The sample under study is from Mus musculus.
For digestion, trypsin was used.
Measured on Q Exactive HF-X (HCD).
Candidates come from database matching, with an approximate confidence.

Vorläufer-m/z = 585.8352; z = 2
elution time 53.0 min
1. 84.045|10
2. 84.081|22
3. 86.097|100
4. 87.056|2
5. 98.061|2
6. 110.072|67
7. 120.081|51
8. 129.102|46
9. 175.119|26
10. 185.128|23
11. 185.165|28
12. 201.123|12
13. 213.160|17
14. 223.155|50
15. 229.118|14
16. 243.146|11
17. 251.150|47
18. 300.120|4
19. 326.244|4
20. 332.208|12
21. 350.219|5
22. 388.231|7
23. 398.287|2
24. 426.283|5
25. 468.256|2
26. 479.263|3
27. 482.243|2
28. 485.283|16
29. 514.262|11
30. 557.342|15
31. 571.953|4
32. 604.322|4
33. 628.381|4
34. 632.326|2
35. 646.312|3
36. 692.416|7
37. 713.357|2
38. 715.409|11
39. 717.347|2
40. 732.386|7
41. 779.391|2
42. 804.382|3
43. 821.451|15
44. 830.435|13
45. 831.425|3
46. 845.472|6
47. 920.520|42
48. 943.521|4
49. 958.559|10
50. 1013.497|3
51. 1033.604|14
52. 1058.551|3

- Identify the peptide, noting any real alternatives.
  HLVEFSVLAR
Confidence in the match: very high, 99%

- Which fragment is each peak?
  - 84.045: imm(E-H2O)
- 86.097: imm(L/I)
- 110.072: imm(H)
- 120.081: imm(F)
- 175.119: y_1
- 185.128: int. LA
- 185.165: int. LV-CO
- 201.123: int. VE-CO
- 213.160: int. LV
- 223.155: a_2
- 229.118: int. VE
- 251.150: b_2
- 332.208: b_3-H2O
- 350.219: b_3
- 479.263: b_4
- 692.416: y_6
- 713.357: b_6
- 821.451: y_7
- 920.520: y_8
- 1033.604: y_9